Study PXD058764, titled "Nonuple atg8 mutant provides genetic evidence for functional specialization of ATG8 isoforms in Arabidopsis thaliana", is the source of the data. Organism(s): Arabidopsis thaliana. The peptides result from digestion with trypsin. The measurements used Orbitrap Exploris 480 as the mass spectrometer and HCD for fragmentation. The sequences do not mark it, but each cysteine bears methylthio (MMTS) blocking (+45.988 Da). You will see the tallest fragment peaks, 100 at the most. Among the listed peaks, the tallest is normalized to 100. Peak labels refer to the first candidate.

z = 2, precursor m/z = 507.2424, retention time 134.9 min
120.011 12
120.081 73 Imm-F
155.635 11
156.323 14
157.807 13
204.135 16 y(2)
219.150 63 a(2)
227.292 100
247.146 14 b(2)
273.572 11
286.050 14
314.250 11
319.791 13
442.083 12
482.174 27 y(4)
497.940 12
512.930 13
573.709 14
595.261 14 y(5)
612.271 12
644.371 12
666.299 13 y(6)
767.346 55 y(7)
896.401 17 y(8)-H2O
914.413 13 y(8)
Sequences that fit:
1. VFTAICEGK	99%
Elemental formula: C44H72N10O13S2
Monoisotopic mass: 1012.4722 Da
Error: -1.9 ppm
Explained intensity: 53%
Cleavages seen: 6 of 8